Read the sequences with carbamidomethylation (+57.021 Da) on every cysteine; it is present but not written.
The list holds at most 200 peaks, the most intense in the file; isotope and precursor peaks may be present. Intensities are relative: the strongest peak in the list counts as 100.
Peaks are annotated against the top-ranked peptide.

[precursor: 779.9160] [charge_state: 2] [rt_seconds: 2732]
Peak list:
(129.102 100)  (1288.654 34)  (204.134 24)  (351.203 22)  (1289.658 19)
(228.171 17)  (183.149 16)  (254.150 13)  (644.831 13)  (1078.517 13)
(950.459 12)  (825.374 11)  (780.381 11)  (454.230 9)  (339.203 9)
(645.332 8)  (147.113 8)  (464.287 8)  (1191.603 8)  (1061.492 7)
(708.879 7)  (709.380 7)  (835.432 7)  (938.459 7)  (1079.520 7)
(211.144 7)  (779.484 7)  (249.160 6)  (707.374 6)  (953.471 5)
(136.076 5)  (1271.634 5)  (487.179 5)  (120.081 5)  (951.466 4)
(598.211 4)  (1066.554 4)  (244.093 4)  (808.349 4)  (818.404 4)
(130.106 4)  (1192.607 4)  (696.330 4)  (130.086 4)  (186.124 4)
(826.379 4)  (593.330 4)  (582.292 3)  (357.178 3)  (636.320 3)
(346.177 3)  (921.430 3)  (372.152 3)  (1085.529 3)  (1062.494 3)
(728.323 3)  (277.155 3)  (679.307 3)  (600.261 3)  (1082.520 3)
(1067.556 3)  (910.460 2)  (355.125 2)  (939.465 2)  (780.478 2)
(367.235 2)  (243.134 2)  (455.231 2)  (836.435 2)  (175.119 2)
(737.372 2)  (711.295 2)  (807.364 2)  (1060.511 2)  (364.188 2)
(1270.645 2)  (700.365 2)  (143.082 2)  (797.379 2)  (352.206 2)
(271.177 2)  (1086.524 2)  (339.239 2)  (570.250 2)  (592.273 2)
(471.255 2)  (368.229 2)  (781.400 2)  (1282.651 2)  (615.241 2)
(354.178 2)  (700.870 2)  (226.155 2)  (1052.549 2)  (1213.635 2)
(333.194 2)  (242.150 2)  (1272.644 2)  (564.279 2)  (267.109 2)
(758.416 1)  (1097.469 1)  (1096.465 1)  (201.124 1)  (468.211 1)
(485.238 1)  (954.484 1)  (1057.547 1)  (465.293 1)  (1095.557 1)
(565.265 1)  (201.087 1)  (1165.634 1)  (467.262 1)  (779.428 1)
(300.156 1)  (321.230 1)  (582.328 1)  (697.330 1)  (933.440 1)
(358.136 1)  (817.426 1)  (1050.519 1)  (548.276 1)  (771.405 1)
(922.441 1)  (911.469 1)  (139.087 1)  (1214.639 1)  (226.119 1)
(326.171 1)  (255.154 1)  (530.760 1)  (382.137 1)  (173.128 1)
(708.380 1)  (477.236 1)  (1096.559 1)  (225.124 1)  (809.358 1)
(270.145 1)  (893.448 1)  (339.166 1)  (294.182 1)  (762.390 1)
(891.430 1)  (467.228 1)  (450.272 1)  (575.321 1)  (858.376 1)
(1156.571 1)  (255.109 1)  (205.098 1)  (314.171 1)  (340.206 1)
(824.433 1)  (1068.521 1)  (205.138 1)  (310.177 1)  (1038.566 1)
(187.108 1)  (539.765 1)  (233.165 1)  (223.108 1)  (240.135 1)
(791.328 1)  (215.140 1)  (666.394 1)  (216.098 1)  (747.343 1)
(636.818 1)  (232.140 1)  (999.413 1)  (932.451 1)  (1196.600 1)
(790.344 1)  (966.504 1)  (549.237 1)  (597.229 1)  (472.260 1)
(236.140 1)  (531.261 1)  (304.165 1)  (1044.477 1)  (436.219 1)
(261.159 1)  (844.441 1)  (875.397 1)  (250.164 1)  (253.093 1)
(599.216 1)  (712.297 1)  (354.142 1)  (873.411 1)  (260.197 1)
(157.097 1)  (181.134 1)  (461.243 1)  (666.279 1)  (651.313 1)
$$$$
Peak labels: 120.08 is imm F, 129.10 is y1-H2O, 130.09 is y1-NH3, 130.11 is y1-H2O 13C, 143.08 is b1, 147.11 is y1, 183.15 is internal PL-CO, 186.12 is y2-H2O, 187.11 is y2-NH3, 204.13 is y2, 205.10 is internal FG, 205.14 is y2 13C, 211.14 is internal PL, 215.14 is internal EL-CO, 216.10 is internal QD-CO, 225.12 is internal EL-H2O, 226.16 is internal KP, 233.17 is internal LF-CO, 242.15 is internal LQ, 243.13 is internal EL, 244.09 is internal QD, 254.15 is b2-NH3, 255.15 is b2-NH3 13C, 261.16 is internal LF, 271.18 is b2, 333.19 is y3-H2O, 339.20 is internal PLQ, 339.24 is internal KPL, 340.21 is internal PLQ 13C, 351.20 is y3, 352.21 is y3 13C, 357.18 is internal LQD, 358.14 is internal DQN, 368.23 is b3, 372.15 is internal QDQ, 454.23 is internal PLQD, 455.23 is internal PLQD 13C, 464.29 is y4, 465.29 is y4 13C, 485.24 is internal LQDQ, 487.18 is internal DQNE, 530.76 is y9-H2O^2+, 531.26 is y9-H2O^2+ 13C, 539.77 is y9^2+, 548.28 is b9^2+, 575.32 is y5-H2O, 582.29 is internal PLQDQ, 593.33 is y5, 636.32 is y11-NH3^2+, 636.82 is y11-NH3^2+ 13C, 644.83 is y11^2+, 645.33 is y11^2+ 13C, 696.33 is internal PLQDQN, 697.33 is internal PLQDQN 13C, 700.37 is y12-NH3^2+, 700.87 is y12-NH3^2+ 13C, 707.37 is y6, 708.38 is y6 13C, 708.88 is y12^2+, 709.38 is y12^2+ 13C, 771.41 is parent-NH3^2+, 817.43 is y7-H2O, 818.40 is y7-NH3, 835.43 is y7, 836.44 is y7 13C, 932.45 is y8-H2O, 933.44 is y8-NH3, 950.46 is y8, 951.47 is y8 13C, 966.50 is b8, 1060.51 is y9-H2O, 1061.49 is y9-NH3, 1062.49 is y9-NH3 13C, 1078.52 is y9, 1079.52 is y9 13C, 1191.60 is y10, 1192.61 is y10 13C, 1270.65 is y11-H2O, 1271.63 is y11-NH3, 1272.64 is y11-NH3 13C, 1288.65 is y11, 1289.66 is y11 13C
Sequence: [Carbamyl]-VKPLQDQNELFGK [high]
PTMs: carbamylation on the N-terminus | Calculated monoisotopic mass: 1557.8151 Da | Precursor mass error: +1.5 ppm | Explained intensity: 68% | Backbone bonds with an ion: 12 of 12 | Source protein: Splicing factor 3A subunit 3 (SF3A3, Q12874) | Residues: 200-212 | Species: Homo sapiens | Stretches of unproven order: none

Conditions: Origin (species): Homo sapiens. Recorded for this sample: clinical group: histologically normal; time: adult; material: monocytes; extract: basic reversed-phase peptide fractionation; method: basic reversed-phase fractionation, LTQ Orbitrap Elite; fraction: 09. The peptides come from proteins digested with trypsin. Precursor fragmentation: HCD.